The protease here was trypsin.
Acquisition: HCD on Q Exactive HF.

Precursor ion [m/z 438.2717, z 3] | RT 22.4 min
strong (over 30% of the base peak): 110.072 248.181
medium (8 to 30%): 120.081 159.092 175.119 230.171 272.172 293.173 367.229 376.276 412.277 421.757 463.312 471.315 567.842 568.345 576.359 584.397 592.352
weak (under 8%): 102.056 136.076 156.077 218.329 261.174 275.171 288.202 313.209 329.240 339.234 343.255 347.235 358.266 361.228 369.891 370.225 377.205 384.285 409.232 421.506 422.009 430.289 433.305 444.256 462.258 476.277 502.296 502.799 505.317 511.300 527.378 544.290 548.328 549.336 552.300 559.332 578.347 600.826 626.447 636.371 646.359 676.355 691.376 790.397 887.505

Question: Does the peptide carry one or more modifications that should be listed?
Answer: Yes, this peptide has a TMT 6/10/11-plex tag on the N-terminus and a TMT 6/10/11-plex tag on K7.

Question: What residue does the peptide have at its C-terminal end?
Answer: Lysine [K].

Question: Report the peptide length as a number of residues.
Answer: Residues: 7.

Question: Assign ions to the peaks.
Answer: 376.276 y1 +K[TMT6plex] | 463.312 y2 +S | 592.352 y3 +E | 421.757 y5^2+ +LH | 343.255 b1 +[TMT6plex]-I | 471.315 b2 +Q | 584.397 b3 +L | 361.228 b4^2+ +H | 358.266 y1-18 | 102.056 E immonium | 110.072 H immonium | 230.171 whole tag

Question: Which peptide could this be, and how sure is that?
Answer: [TMT6plex]-IQLHESK[TMT6plex] (confidence 99%)